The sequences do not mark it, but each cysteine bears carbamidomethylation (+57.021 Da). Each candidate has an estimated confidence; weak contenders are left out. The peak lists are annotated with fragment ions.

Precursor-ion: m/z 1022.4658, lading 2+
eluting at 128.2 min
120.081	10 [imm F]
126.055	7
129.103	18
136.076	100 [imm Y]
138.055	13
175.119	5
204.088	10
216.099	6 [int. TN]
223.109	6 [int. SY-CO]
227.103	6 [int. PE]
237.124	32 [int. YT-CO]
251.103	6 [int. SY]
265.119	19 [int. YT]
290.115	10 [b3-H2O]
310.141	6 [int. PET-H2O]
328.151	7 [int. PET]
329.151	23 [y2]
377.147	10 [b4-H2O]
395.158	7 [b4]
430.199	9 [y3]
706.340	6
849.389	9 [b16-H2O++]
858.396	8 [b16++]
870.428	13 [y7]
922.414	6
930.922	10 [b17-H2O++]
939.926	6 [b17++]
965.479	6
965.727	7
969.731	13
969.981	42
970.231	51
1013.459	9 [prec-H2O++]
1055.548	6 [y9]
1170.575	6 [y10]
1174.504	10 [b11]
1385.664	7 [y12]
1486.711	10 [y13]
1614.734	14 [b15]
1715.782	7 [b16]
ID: GSYSYTNTDGKPETITYF, 99%
Modified residues: none
Formula: C92H130N20O33
Calculated monoisotopic mass: 2042.9109 Da
Explained intensity: 67%
Bond coverage: 9 of 17
Neutral mass: 2042.917 Da
Cleavage: one end was not made by the enzyme

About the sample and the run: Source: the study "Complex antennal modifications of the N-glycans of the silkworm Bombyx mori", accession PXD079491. The sample under study is from Bombyx mori. Protein cleavage by trypsin. Note that the data were acquired on Q Exactive HF with HCD fragmentation.